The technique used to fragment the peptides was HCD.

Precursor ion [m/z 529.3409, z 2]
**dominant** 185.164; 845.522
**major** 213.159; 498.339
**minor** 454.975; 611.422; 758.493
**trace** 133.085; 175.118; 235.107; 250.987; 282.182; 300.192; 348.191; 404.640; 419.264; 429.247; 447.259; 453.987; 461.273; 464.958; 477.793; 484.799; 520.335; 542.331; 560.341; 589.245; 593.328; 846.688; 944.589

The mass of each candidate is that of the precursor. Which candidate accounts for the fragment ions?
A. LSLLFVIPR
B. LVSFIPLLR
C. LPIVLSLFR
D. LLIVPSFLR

Choose B, LVSFIPLLR. A count of matched b and y ions gives 2 for A, 10 for B, 2 for C and 2 for D.

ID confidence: very strong
Identified fragments:
| m/z | ion |
|---|---|
| 175.12 | y1 |
| 498.34 | y4 |
| 611.42 | y5 |
| 758.49 | y6 |
| 845.52 | y7 |
| 944.59 | y8 |
| 213.16 | b2 |
| 300.19 | b3 |
| 447.26 | b4 |
| 560.34 | b5 |
| 282.18 | b3-H2O |
| 429.25 | b4-H2O |
| 542.33 | b5-H2O |
| 185.16 | a2 |
| 419.26 | a4 |
| 520.34 | parent-H2O(2+) |
| 235.11 | internal SF |
| 348.19 | internal SFI |